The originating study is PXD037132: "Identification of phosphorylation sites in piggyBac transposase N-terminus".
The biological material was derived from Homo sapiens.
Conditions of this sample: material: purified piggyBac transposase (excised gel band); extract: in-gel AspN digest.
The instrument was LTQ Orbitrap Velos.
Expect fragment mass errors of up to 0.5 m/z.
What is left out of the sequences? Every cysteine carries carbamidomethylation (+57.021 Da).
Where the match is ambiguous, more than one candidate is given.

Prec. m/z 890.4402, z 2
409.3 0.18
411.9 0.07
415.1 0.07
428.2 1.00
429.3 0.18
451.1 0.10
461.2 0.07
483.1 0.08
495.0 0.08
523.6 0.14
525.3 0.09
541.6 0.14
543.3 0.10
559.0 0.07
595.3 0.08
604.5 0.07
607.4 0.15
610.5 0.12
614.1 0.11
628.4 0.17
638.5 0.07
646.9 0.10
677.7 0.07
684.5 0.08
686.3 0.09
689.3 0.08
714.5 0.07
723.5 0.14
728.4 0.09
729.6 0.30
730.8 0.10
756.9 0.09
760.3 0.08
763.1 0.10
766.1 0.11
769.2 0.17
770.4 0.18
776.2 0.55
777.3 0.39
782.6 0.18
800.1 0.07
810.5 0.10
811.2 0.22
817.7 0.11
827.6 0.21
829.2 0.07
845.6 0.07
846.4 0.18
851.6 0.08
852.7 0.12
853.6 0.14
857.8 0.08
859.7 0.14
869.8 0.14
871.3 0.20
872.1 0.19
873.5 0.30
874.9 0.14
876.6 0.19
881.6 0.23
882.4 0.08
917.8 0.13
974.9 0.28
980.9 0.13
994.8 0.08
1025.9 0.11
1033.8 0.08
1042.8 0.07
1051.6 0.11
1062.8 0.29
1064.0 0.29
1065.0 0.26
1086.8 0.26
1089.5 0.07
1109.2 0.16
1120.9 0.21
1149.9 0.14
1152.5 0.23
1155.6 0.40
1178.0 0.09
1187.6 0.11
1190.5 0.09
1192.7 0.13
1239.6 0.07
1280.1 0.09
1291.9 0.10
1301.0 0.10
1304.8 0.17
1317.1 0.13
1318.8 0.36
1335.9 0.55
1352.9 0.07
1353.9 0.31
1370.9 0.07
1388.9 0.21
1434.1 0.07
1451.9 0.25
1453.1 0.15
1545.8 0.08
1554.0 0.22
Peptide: NITCDNWFTSIPLAK (almost certain)
Modifications: only the fixed ones; Mass error: -0.2 ppm; Explained intensity: 24%; Backbone bonds with an ion: 9 of 14; Neutral mass: 1778.866 Da
Marked peaks:
428.2	y4
541.6	y5 +I
628.4	y6 +S
729.6	y7 +T
876.6	y8 +F
1062.8	y9 +W
1291.9	y11 +DN
1451.9	y12 +C
604.5	b5
1051.6	b8 +NWF
1152.5	b9 +T
1239.6	b10 +S
1352.9	b11 +I
610.5	y6-H2O
1545.8	b13-NH3
461.2	a4
881.6	precursor-H2O²⁺
429.3	y4 isotope
1453.1	y12 isotope